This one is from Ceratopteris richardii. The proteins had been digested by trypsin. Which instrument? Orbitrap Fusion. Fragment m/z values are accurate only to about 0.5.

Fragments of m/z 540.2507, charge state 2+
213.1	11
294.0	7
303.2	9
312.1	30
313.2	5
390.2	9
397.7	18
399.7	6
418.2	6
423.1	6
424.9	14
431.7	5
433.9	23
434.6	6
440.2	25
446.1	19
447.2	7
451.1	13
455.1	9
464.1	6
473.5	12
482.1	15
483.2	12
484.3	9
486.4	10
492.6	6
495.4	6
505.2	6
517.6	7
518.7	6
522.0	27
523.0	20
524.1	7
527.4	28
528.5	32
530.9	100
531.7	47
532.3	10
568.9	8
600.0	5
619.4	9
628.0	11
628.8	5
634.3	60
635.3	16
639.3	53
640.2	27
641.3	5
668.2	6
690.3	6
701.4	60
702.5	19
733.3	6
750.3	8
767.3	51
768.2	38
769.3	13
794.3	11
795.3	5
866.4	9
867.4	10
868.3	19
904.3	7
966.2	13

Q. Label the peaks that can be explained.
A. y2 = 303.2 | y3 = 390.2 | y5 = 634.3 | y6 = 794.3 | y6^2 = 397.7 | y7^2 = 455.1 | y8 = 966.2 | b4 = 446.1 | b6 = 690.3 | precursor-18^2 = 530.9 | b4 iso1 = 447.2 | y5 iso1 = 635.3 | y6 iso1 = 795.3

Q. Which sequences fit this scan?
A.
- LGDC[Carbamidomethyl]PFSQR (99%)

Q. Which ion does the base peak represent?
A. mz=530.9; ion=precursor-18^2; description=the whole peptide after loss of water